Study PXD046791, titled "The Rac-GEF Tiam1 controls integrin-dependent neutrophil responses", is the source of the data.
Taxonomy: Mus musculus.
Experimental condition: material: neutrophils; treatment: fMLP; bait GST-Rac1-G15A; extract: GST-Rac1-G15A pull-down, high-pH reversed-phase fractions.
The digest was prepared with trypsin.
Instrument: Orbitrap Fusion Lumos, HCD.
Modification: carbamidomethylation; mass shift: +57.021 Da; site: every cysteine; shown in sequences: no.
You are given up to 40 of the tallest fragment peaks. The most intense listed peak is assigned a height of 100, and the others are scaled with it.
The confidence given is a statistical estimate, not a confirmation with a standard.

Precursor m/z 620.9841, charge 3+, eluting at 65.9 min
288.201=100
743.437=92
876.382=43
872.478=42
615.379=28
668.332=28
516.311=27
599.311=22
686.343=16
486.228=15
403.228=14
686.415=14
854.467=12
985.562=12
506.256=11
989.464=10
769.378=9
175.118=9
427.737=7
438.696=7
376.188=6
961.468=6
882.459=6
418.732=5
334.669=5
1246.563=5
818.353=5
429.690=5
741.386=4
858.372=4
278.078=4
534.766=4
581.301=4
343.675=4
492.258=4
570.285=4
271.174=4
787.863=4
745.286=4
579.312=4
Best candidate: not identified
Observed mass: 1859.930 Da